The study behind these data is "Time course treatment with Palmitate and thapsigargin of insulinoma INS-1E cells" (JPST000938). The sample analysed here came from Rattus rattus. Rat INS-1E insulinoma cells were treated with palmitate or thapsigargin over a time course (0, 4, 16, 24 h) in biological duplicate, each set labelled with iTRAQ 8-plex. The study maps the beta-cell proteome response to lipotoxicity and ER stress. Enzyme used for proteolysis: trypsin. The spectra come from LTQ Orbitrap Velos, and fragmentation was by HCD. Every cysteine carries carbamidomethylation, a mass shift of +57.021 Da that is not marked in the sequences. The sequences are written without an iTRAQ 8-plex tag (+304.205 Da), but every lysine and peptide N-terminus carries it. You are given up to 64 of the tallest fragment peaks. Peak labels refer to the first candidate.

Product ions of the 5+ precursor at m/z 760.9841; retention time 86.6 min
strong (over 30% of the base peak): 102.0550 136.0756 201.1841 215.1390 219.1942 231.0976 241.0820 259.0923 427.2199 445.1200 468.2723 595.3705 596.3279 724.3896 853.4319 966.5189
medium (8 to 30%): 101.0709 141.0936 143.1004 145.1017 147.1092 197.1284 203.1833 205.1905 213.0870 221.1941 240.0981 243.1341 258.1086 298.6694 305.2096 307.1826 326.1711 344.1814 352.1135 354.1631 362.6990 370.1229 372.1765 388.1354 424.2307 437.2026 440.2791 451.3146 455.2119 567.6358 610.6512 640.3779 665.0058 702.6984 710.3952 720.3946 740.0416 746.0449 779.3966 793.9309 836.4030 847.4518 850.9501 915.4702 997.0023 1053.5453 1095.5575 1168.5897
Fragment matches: 468.2723 b1 | 853.4319 b4 | 596.3279 b2 | 724.3896 b3 | 595.3705 y3 | 102.0550 immonium E | 966.5189 b5 | 136.0756 immonium Y | 305.2096 tag ion | 344.1814 int EIT | 326.1711 int EIT-H2O | 1095.5575 b6 | 101.0709 immonium Q | 451.3146 y1 | 372.1765 int ELE | 388.1354 int EEE | 440.2791 a1 | 370.1229 int EEE-H2O | 354.1631 int ELE-H2O | 836.4030 b4-NH3
Best match: YQQELEEEITELYENFCKHNGSK
How sure: 0.90
Other contenders: none close
PTMs: only the fixed ones
Molecular formula: C146[13C]21H258N41[15N]3O54S
Theoretical neutral mass: 3799.9131 Da
Error: -7.6 ppm